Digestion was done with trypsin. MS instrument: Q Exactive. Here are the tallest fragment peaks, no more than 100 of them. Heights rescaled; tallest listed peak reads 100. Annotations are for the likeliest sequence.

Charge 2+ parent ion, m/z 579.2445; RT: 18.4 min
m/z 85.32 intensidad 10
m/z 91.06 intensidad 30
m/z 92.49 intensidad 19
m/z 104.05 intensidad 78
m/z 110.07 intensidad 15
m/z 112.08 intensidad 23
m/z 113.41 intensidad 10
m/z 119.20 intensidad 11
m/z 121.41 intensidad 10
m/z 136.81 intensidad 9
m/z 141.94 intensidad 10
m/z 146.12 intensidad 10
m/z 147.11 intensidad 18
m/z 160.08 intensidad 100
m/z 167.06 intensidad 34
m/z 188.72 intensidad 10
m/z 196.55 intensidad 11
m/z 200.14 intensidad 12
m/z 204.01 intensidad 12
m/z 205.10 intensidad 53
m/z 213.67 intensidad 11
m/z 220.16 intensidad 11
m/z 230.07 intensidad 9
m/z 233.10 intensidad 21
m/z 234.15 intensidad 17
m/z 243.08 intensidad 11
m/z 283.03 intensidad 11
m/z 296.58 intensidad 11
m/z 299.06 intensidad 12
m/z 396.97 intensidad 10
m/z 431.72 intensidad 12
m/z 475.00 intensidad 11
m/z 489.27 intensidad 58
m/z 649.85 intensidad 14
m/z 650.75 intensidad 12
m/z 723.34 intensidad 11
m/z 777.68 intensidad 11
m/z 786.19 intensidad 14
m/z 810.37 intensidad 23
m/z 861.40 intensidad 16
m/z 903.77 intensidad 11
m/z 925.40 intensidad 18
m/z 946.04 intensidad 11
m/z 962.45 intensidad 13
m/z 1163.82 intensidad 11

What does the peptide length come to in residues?
Residue count: 11.

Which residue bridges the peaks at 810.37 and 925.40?
They sit 115.03 apart, and that matches aspartate (D) (residue mass 115.03).

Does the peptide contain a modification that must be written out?
Yes, list oxidation on M6.

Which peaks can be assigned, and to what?
104.05 M immonium, 147.11 y1, 205.10 a2, 233.10 b2, 234.15 y2, 489.27 y5, 723.34 y7, 810.37 y8, 861.40 y9-CH4SO, 925.40 y9, 962.45 y10-CH4SO

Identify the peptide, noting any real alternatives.
#1 MTDSSM[+15.9949]PSASK (prob. 99%)

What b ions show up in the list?
b2.

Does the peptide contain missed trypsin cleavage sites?
It has none.